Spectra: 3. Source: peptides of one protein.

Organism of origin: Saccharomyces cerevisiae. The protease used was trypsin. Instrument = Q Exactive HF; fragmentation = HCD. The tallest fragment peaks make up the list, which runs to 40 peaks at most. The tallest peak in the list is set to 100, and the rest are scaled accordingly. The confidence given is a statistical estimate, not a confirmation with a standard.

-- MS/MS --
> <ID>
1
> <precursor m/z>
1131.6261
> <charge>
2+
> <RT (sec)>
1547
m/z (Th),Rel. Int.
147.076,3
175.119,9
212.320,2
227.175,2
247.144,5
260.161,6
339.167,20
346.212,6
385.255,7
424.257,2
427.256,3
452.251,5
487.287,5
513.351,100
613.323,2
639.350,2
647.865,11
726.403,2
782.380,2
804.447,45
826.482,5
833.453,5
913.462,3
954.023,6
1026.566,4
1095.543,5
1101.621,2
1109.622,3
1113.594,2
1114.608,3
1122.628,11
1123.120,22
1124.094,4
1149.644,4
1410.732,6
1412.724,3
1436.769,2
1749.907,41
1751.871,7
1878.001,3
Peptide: LLEAIDAIEQPSRPTDKPLR - confident
Assigned peaks:
y1 175.119
b2 227.175
y3 385.255
b4 427.256
y4 513.351
y11-NH3++ 639.350
y11++ 647.865
b7 726.403
y14++ 804.447
y7 826.482
y17++ 954.023
p-H2O++ 1122.628
p-NH3++ 1123.120
y10-NH3 1149.644
b13 1436.769
b16 1749.907
b17 1878.001

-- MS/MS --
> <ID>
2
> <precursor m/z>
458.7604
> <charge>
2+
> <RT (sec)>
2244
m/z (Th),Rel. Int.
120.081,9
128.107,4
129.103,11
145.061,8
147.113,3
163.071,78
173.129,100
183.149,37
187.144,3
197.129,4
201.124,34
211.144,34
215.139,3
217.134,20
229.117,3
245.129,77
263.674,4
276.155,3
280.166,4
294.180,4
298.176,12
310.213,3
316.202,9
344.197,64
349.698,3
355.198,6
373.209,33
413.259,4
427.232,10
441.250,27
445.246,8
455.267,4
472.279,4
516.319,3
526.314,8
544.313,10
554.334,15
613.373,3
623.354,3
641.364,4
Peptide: TVPFVPISG - confident
Assigned peaks:
imm. F 120.081
y2-H2O 145.061
y2 163.071
a2 173.129
int(PI-CO) 183.149
int(VP) 197.129
b2 201.124
int(PI) 211.144
int(PF-CO) 217.134
int(PF) 245.129
y3 276.155
b3-H2O 280.166
b3 298.176
int(VPI) 310.213
int(VPF) 344.197
y4-H2O 355.198
y4 373.209
b4-H2O 427.232
int(PFVP) 441.250
b4 445.246
y5 472.279
a5 516.319
b5 544.313
int(PFVPI) 554.334
a6 613.373
b6-H2O 623.354
b6 641.364

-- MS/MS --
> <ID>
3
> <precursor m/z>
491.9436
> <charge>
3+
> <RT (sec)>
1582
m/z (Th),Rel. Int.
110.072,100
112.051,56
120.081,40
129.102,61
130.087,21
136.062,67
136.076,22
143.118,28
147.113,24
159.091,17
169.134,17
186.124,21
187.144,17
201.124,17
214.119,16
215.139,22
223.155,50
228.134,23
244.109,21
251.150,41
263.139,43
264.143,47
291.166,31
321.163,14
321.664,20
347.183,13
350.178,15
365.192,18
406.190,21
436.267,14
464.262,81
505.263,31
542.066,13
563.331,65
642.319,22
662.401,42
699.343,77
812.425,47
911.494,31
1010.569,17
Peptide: HINVVVIGHVDSGK - confident
Assigned peaks:
imm. H 110.072
y1-H2O 129.102
y1-NH3 130.087
y1 147.113
y2-H2O 186.124
int(NV) 214.119
a2 223.155
int(IN) 228.134
b2 251.150
y3 291.166
y6++ 321.664
b3-H2O 347.183
y7++ 350.178
b3 365.192
y4 406.190
a4 436.267
b4 464.262
y5 505.263
b5 563.331
y6 642.319
b6 662.401
y7 699.343
y8 812.425
y9 911.494
y10 1010.569

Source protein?
Elongation factor 1-alpha (TEF1, P02994).

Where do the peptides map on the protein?
HINVVVIGHVDSGK (7-20), TVPFVPISG (185-193), LLEAIDAIEQPSRPTDKPLR (226-245).

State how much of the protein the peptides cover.
9% of the sequence (43 out of 458 residues).